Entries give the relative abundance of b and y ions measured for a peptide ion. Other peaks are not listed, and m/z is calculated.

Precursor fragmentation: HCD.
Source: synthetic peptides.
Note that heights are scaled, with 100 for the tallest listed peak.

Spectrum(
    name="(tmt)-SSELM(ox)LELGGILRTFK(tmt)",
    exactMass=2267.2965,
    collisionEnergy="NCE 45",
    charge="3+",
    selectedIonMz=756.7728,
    moz=[317.202, 376.276, 390.750, 404.234, 503.834, 523.344, 532.345, 533.277, 560.856, 617.398, 624.392, 646.361, 681.919, 738.461, 780.493, 793.396, 873.487, 893.577, 1035.523, 1063.682, 1120.704, 1233.788, 1362.831, 1475.915, 1893.035],
    rel_int=[32, 36, 2, 27, 2, 33, 3, 100, 5, 21, 47, 73, 5, 12, 11, 15, 1, 4, 3, 6, 21, 15, 11, 7, 5],
    assignment=["b1", "y1", "y4 2+", "b2", "y6 2+", "y2", "y7 2+", "b3", "y8 2+", "y9 2+", "y3", "b4", "y10 2+", "y11 2+", "y4", "b5", "b14 2+", "y5", "b7", "y7", "y8", "y9", "y10", "y11", "b15"]
)

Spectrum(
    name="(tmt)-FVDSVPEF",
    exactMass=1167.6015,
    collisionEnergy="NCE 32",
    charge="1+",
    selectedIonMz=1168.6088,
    moz=[377.239, 392.182, 476.307, 591.334, 678.366, 777.434, 874.487, 1003.530],
    rel_int=[19, 7, 14, 68, 100, 58, 2, 7],
    assignment=["b1", "y3", "b2", "b3", "b4", "b5", "b6", "b7"]
)

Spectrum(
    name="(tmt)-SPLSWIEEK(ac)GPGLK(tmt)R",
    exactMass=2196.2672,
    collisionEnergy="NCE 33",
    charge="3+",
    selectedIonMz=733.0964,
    moz=[175.119, 266.692, 317.202, 400.271, 428.782, 513.835, 527.339, 578.356, 614.371, 642.877, 699.419, 792.459, 799.535, 800.450, 835.975, 856.557, 913.534, 941.043, 1012.085, 1026.662, 1042.577, 1171.620, 1284.747],
    rel_int=[20, 3, 98, 14, 21, 85, 10, 48, 19, 15, 15, 12, 12, 23, 23, 18, 11, 100, 22, 7, 20, 15, 7],
    assignment=["y1", "y2 2+", "b1", "y5 2+", "y6 2+", "y7 2+", "b3", "y8 2+", "b4", "y9 2+", "y10 2+", "y11 2+", "y5", "b5", "y12 2+", "y6", "b6", "y14 2+", "b14 2+", "y7", "b7", "b8", "y9"]
)

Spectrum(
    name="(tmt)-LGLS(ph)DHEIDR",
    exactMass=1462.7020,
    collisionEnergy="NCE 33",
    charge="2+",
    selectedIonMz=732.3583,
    moz=[175.119, 290.146, 343.254, 400.276, 403.230, 513.360, 531.247, 532.273, 669.331, 784.358, 795.385, 1061.487, 1289.598],
    rel_int=[60, 6, 25, 10, 13, 9, 2, 7, 100, 10, 11, 1, 2],
    assignment=["y1", "y2", "b1", "b2", "y3", "b3", "b7 2+", "y4", "y5", "y6", "b5", "b7", "b9"]
)

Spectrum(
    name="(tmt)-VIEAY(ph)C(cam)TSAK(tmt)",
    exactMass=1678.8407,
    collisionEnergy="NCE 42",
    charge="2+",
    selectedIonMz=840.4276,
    moz=[329.239, 376.276, 442.323, 447.313, 534.345, 571.365, 635.393, 642.402, 795.423, 885.432, 1038.453, 1045.463, 1109.490],
    rel_int=[100, 47, 35, 23, 21, 41, 13, 23, 12, 6, 3, 2, 2],
    assignment=["b1", "y1", "b2", "y2", "y3", "b3", "y4", "b4", "y5", "b5", "y6", "b6", "y7"]
)

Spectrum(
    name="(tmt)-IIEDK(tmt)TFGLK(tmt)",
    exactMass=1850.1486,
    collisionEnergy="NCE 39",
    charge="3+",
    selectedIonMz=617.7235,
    moz=[343.254, 376.276, 456.338, 489.360, 529.337, 546.381, 576.381, 579.860, 585.381, 633.895, 653.395, 681.905, 693.450, 698.416, 700.408, 738.447, 754.958, 794.497],
    rel_int=[47, 34, 17, 8, 12, 25, 100, 11, 14, 23, 12, 17, 17, 21, 53, 11, 46, 13],
    assignment=["b1", "y1", "b2", "y2", "b5 2+", "y3", "y6 2+", "b6 2+", "b3", "y7 2+", "b7 2+", "b8 2+", "y4", "y8 2+", "b4", "b9 2+", "y9 2+", "y5"]
)

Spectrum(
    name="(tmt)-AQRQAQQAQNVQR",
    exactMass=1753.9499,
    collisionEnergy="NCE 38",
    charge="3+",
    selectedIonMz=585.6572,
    moz=[175.119, 293.187, 301.207, 303.178, 357.216, 429.266, 516.289, 520.794, 556.312, 620.341, 644.347, 663.853, 677.363, 715.385, 726.897, 727.882, 790.926, 843.443, 971.502, 1042.539, 1170.597],
    rel_int=[72, 35, 12, 12, 9, 13, 19, 32, 29, 61, 20, 12, 100, 41, 18, 16, 26, 34, 7, 15, 8],
    assignment=["y1", "b3 2+", "b1", "y2", "b4 2+", "b2", "y4", "b7 2+", "b8 2+", "b9 2+", "y5", "y11 2+", "b10 2+", "y6", "b11 2+", "y12 2+", "b12 2+", "y7", "y8", "y9", "y10"]
)

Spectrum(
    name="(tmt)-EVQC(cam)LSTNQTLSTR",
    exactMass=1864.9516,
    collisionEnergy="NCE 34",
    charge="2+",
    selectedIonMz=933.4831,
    moz=[175.119, 276.167, 359.213, 363.199, 458.281, 476.283, 577.330, 586.340, 705.389, 746.370, 819.432, 859.455, 920.480, 946.487, 1007.512, 1047.534, 1120.596, 1161.577, 1280.626, 1289.636, 1390.683, 1408.685, 1507.753],
    rel_int=[31, 6, 100, 10, 55, 9, 8, 49, 9, 34, 15, 35, 14, 20, 37, 12, 24, 7, 34, 7, 10, 35, 35],
    assignment=["y1", "y2", "b1", "y3", "b2", "y4", "y5", "b3", "y6", "b4", "y7", "b5", "y8", "b6", "y9", "b7", "y10", "b8", "y11", "b9", "b10", "y12", "y13"]
)

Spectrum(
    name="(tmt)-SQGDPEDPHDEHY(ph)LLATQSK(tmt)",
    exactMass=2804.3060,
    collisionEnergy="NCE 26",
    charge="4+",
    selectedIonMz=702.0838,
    moz=[296.187, 346.711, 376.276, 463.308, 495.313, 591.366, 606.239, 616.635, 617.309, 643.933, 681.628, 692.414, 705.307, 730.342, 738.990, 763.451, 781.676, 843.405, 876.535, 908.854, 924.448, 958.432, 965.396, 1021.938, 1057.457, 1107.981],
    rel_int=[13, 35, 25, 100, 3, 47, 18, 12, 48, 70, 59, 36, 41, 17, 18, 24, 14, 5, 5, 7, 5, 47, 12, 17, 30, 6],
    assignment=["y3 2+", "y4 2+", "y1", "y2", "y7 2+", "y3", "b13 3+", "y13 3+", "b4", "b14 3+", "b15 3+", "y4", "b16 3+", "y16 3+", "b17 3+", "y5", "b18 3+", "b6", "y6", "b13 2+", "y13 2+", "b7", "b14 2+", "b15 2+", "b16 2+", "b17 2+"]
)

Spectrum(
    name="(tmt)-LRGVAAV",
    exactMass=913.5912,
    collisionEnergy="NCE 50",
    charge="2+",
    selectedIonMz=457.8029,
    moz=[118.086, 189.123, 328.226, 343.254, 363.745, 399.263, 556.377, 572.352, 655.445, 726.482],
    rel_int=[48, 42, 18, 33, 15, 11, 100, 15, 18, 18],
    assignment=["y1", "y2", "b4 2+", "b1", "b5 2+", "b6 2+", "b3", "y6", "b4", "b5"]
)

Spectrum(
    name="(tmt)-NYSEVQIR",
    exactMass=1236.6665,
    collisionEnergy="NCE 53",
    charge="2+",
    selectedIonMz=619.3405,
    moz=[175.119, 288.203, 344.213, 416.262, 507.276, 515.330, 594.308, 644.373, 723.351, 731.405, 822.419],
    rel_int=[100, 16, 97, 7, 46, 11, 45, 2, 41, 3, 3],
    assignment=["y1", "y2", "b1", "y3", "b2", "y4", "b3", "y5", "b4", "y6", "b5"]
)

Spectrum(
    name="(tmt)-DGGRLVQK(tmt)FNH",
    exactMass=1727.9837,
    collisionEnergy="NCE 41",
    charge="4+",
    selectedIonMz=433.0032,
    moz=[156.077, 270.120, 308.174, 345.197, 364.716, 387.727, 402.219, 414.250, 417.188, 424.258, 438.275, 459.240, 487.298, 501.290, 525.312, 955.552],
    rel_int=[100, 7, 28, 21, 9, 1, 7, 15, 1, 2, 18, 12, 8, 2, 17, 2],
    assignment=["y1", "y2", "b4 2+", "b1", "b5 2+", "y4 2+", "b2", "b6 2+", "y3", "y8 3+", "b8 3+", "b3", "b9 3+", "y6 2+", "b10 3+", "b7"]
)

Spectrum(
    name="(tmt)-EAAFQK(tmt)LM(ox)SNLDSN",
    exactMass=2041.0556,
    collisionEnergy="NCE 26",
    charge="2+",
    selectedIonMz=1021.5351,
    moz=[359.213, 430.250, 501.287, 562.247, 623.882, 648.355, 697.399, 740.915, 776.414, 796.314, 797.937, 854.479, 909.398, 911.992, 955.508, 1133.672, 1246.756, 1266.656],
    rel_int=[13, 9, 9, 2, 8, 7, 15, 8, 7, 3, 14, 31, 2, 100, 19, 4, 5, 2],
    assignment=["b1", "b2", "b3", "y5", "b7 2+", "b4", "b8 2+", "b9 2+", "b5", "y7", "b10 2+", "b11 2+", "y8", "b12 2+", "b13 2+", "b6", "b7", "y9"]
)

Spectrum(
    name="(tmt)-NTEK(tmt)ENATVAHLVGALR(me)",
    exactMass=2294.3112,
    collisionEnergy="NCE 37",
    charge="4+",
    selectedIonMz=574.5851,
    moz=[189.135, 302.219, 344.213, 373.256, 390.248, 425.767, 430.277, 466.284, 529.346, 530.806, 551.970, 574.679, 587.827, 589.665, 618.365, 623.346, 642.430, 665.374, 673.869, 723.404, 758.922, 779.489, 827.452, 850.526],
    rel_int=[16, 3, 3, 1, 19, 5, 42, 8, 83, 13, 15, 18, 18, 7, 2, 29, 52, 22, 62, 56, 100, 13, 5, 8],
    assignment=["y1", "y2", "b1", "y3", "y7 2+", "y8 2+", "y4", "b4 2+", "y5", "b5 2+", "b11 3+", "y14 3+", "b6 2+", "b12 3+", "y12 2+", "b7 2+", "y6", "b15 3+", "b8 2+", "b9 2+", "b10 2+", "y7", "b11 2+", "y8"]
)